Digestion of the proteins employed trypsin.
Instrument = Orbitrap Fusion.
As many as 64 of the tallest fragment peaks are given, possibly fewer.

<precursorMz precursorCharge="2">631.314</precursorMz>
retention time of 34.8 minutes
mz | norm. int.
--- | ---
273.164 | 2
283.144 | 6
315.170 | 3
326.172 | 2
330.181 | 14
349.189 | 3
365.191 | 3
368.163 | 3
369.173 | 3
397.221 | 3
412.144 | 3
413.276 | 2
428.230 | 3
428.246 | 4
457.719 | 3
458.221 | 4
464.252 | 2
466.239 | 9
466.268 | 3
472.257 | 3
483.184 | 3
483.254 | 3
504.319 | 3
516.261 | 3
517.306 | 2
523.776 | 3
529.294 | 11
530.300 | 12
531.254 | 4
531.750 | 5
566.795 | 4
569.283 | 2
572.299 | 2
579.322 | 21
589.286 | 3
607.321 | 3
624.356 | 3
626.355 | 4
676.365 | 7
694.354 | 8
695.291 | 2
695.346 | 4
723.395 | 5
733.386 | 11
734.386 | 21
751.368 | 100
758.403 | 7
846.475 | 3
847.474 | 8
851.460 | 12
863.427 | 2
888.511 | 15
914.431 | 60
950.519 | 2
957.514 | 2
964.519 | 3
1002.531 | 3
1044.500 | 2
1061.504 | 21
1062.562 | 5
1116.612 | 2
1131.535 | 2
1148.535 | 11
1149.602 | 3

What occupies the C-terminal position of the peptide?
That is arginine (R).

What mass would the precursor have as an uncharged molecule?
1260.613 Da [(m/z − 1.00728) × 2].

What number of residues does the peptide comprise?
10 amino acid residues.

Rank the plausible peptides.
LSFYGDLQYR
Posterior probability: 99%
Close rivals: none

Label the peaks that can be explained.
* 751.37 = y6
* 914.43 = y7
* 1061.50 = y8
* 579.32 = y4
* 330.18 = b3-H2O
* 1148.54 = y9
* 466.24 = y3
* 694.35 = y5
* 531.25 = y8^2+
* 457.72 = y7^2+
* 483.18 = int(FYGD)